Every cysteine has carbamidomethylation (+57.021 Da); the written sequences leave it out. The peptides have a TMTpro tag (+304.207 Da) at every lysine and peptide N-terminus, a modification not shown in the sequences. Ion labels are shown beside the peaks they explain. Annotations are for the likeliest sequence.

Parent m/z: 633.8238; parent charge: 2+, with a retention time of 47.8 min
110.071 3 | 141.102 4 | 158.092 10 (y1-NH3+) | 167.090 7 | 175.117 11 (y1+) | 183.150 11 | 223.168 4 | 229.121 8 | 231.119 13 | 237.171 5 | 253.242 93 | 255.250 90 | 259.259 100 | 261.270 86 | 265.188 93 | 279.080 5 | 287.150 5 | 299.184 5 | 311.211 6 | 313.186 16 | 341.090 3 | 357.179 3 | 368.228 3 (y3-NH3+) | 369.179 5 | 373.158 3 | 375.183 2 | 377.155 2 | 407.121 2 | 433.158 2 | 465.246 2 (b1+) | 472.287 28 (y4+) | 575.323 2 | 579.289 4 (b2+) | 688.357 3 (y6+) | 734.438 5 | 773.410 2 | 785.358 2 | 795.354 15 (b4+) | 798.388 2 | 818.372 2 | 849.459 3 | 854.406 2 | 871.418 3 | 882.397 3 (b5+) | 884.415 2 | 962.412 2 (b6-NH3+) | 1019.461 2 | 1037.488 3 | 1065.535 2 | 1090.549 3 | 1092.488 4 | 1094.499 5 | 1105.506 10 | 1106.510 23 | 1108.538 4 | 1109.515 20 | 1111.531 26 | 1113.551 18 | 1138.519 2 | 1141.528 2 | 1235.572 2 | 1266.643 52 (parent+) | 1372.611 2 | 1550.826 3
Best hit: CNTDSPLR (confidence 55%); else anything else (confidence 45%)
Precursor neutral mass: 1265.633 Da

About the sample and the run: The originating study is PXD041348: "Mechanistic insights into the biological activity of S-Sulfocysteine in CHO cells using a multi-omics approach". Sample species: Cricetulus griseus. The digestion used trypsin. Spectra from timsTOF Pro.